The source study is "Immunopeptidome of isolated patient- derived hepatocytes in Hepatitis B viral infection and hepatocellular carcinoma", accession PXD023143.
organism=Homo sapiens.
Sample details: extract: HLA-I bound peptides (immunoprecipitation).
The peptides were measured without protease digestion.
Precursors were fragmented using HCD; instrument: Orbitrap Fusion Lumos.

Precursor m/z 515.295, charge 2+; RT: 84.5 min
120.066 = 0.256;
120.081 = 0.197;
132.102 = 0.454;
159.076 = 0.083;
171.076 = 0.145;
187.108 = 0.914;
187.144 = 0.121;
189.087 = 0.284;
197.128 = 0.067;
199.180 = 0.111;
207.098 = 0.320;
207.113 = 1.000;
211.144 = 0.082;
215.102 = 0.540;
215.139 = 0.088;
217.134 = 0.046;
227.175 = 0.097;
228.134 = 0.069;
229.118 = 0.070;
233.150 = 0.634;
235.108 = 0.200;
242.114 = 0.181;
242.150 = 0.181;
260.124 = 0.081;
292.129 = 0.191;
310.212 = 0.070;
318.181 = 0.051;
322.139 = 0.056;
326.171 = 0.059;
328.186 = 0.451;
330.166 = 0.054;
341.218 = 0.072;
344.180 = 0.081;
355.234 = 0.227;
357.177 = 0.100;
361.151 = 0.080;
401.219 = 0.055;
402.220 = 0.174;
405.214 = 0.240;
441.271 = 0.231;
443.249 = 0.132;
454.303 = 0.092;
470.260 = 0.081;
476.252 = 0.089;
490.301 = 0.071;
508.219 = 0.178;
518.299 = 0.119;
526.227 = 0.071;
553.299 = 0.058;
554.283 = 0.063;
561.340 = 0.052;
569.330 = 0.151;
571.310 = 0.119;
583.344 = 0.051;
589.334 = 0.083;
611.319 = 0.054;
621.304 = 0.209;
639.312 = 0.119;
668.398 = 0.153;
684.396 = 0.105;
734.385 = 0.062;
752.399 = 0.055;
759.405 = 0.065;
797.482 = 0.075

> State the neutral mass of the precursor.
Result 1028.575 Da; calc: (m/z − 1.00728) × 2.

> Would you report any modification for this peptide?
Negative.

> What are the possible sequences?
DVLLQVETI
How sure: very strong

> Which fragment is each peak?
187.108 a(2)+ | 233.150 y(2)+ | 215.102 b(2)+ | 132.102 y(1)+ | 328.186 b(3)+ | 441.271 b(4)+ | 355.234 internal LLQ | 668.398 b(6)+ | 569.330 b(5)+ | 443.249 y(4)-H2O+ | 571.310 y(5)-H2O+ | 684.396 y(6)-H2O+ | 357.177 internal QVE | 454.303 internal VLLQ | 215.139 y(2)-H2O+ | 344.180 y(3)-H2O+ | 470.260 internal LQVE | 797.482 y(7)-H2O+ | 341.218 internal LQV | 330.166 internal VET

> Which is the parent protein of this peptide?
Dystonin (DST, Q03001), residues 5140 to 5148.

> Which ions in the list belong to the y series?
y1 and y2.

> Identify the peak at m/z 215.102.
Assignment for m/z 215.102: b(2)+, i.e. the first 2 residues (DV), charge 1+.